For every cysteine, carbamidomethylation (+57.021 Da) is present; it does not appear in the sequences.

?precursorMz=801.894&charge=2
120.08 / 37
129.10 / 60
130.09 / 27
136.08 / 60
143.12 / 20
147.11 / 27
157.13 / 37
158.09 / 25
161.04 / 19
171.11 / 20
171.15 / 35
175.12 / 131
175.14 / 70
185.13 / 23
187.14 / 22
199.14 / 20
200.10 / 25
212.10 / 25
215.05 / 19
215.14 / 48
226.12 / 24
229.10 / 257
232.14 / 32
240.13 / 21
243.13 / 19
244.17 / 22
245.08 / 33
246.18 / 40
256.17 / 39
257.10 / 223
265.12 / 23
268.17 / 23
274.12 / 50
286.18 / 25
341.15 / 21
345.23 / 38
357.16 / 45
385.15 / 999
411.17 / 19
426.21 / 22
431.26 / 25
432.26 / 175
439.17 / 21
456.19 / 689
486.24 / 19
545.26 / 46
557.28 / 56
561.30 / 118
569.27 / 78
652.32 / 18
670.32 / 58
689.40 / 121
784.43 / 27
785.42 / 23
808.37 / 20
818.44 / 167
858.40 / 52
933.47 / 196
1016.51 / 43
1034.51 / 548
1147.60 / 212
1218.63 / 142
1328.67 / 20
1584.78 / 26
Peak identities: 143.12 GL-CO internal | 157.13 AL-CO internal | 158.09 y1-NH3 | 171.11 GL internal | 175.12 y1 | 185.13 AL internal | 187.14 LT-CO internal | 215.14 LT internal | 245.08 DE internal | 268.17 ALT-H2O internal | 274.12 b2 | 286.18 ALT internal | 345.23 y3 | 357.16 a3 | 385.15 b3 | 432.26 y4 | 439.17 b4-NH3 | 456.19 b4 | 561.30 y5 | 569.27 b5 | 670.32 b6 | 689.40 y6 | 818.44 y7 | 933.47 y8 | 1016.51 y9-H2O | 1034.51 y9 | 1147.60 y10 | 1218.63 y11
Plausible peptides: {"CIQ(-nh3)ALTDEKESGLR": 0.70, "something else": 0.30}
Precursor neutral mass: 1601.773 Da

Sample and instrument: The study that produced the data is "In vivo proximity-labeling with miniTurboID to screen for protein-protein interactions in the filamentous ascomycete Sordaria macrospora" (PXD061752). Source species: Sordaria macrospora. Recorded for this sample: material: mycelium, biotin affinity-enriched proteins; medium: Biomalt maize medium. Peptides were generated by digestion with trypsin. The data come from Q Exactive HF. Where isotope peaks gave a fragment's charge, it was converted to its singly charged m/z.